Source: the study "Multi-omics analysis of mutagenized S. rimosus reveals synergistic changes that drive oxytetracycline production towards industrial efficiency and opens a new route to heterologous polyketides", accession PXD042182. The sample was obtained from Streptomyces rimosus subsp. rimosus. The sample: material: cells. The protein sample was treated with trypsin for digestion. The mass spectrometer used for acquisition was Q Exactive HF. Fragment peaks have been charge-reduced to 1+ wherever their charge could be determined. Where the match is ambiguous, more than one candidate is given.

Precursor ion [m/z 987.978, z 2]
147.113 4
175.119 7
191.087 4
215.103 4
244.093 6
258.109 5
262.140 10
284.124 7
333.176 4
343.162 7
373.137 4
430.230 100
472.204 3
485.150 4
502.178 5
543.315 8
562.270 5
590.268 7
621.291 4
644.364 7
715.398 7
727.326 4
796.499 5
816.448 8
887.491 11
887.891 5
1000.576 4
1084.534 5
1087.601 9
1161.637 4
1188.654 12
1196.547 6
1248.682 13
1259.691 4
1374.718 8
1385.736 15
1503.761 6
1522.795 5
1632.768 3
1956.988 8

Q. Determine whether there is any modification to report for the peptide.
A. Modifications to report: none.

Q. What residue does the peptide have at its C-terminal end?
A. K, that is, lysine.

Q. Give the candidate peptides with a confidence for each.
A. VDQEEDATSLATATIPADK, probability 99%

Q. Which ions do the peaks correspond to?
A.
y4: 430.230
y12: 1188.654
y9: 887.491
y2: 262.140
y11: 1087.601
y14: 1374.718
y8: 816.448
y5: 543.315
b3: 343.162
internal PAD: 284.124
y6: 644.364
y7: 715.398
y15: 1503.761
internal DQ: 244.093
internal DQEE: 502.178
internal QE: 258.109
internal DQE: 373.137
y10: 1000.576
y13: 1259.691
y3: 333.176
y1: 147.113
b2: 215.103
b4: 472.204